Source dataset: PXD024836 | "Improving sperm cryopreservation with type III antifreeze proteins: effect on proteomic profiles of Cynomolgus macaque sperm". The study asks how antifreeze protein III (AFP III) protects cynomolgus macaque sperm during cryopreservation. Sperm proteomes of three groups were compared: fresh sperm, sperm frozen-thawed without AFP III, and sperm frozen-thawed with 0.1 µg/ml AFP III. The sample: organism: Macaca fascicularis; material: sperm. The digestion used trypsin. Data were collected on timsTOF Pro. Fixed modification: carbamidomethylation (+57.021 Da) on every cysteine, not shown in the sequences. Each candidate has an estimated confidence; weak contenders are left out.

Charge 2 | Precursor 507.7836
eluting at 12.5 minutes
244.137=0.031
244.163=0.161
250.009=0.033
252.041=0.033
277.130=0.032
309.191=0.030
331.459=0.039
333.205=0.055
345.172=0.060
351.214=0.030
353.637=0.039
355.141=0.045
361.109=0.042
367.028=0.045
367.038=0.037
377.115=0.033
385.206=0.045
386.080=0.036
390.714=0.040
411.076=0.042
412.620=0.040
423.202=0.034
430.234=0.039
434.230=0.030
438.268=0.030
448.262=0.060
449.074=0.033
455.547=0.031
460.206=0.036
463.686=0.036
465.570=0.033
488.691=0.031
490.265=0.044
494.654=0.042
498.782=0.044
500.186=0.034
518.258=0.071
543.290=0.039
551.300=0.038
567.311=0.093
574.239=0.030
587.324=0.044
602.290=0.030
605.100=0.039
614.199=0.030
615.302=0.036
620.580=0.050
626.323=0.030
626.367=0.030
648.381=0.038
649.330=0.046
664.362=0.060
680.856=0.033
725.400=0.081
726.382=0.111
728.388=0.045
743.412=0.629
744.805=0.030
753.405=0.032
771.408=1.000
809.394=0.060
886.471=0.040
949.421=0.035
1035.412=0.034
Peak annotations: no ion series assigned
Peptide: not identified
Precursor neutral mass: 1013.553 Da